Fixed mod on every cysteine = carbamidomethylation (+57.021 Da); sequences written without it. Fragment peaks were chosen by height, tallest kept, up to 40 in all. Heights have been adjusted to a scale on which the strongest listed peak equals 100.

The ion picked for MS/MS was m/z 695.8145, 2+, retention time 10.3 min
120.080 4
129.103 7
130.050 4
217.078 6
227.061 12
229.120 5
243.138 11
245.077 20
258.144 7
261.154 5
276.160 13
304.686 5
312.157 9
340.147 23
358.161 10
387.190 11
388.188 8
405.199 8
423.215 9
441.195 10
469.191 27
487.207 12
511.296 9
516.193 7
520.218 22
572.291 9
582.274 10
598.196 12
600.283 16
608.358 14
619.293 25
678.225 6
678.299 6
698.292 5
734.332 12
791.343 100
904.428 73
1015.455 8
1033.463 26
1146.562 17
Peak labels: 276.160 is y2 +EK, 405.199 is y3 +E, 520.218 is y4 +D, 619.293 is y5 +V, 734.332 is y6 +D, 791.343 is y7 +G, 904.428 is y8 +L, 1033.463 is y9 +E, 1146.562 is y10 +L, 245.077 is b2 +ED, 358.161 is b3 +L, 487.207 is b4 +E, 600.283 is b5 +L, 129.103 is y1-H2O, 258.144 is y2-H2O, 387.190 is y3-H2O, 1015.455 is y9-H2O, 340.147 is b3-H2O, 469.191 is b4-H2O, 582.274 is b5-H2O, 217.078 is a2, 572.291 is a5, 229.120 is int(DL)
Best candidate: EDLELGDVDEEK (firm)
Modified residues: none | Chemical formula: C57H91N13O27 | Precursor mass error: -0.2 ppm | Matched intensity: 77% | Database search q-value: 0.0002 | Observed mass: 1389.614 Da

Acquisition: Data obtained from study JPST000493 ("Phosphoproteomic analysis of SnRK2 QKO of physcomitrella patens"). Experimental condition: organism: Physcomitrella patens. The protein sample was treated with trypsin for digestion. Measurements were performed with TripleTOF 5600 as the instrument.